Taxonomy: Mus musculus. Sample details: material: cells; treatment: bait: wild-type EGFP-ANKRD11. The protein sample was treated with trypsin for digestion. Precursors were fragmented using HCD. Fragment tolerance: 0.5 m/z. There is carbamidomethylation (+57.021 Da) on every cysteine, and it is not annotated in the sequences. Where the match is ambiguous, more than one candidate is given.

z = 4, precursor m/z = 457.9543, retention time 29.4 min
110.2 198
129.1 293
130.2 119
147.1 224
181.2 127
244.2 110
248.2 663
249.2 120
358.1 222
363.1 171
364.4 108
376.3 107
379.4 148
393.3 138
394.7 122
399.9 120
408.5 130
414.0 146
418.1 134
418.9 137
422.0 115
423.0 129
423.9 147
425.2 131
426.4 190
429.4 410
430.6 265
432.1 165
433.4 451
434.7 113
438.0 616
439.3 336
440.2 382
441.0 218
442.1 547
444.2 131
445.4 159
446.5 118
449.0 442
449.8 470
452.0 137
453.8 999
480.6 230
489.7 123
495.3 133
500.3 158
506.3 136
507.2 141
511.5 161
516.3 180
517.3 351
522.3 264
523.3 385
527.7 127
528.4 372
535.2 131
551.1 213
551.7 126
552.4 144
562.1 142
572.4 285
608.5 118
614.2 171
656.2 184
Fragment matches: 147.1 = y1; 248.2 = y2; 500.3 = y4; 614.2 = y5; 399.9 = y7^2; 393.3 = b6^2; 516.3 = b8^2; 551.7 = b9^2; 608.5 = b10^2; 449.8 = b7-H2O^2; 363.1 = y3 or a3; 453.8 = p-H2O^4; 110.2 = imm H
Best candidate: NM(ox)EKEHMDAINHDTK
Match confidence: fair
Alternative assignments: NMEKEHM(ox)DAINHDTK - speculative
Too few site-determining ions to place the modification firmly.
Protein: Structural maintenance of chromosomes protein 3 (Smc3, Q9CW03) | Position in protein: 906-920 | Precursor neutral mass: 1827.788 Da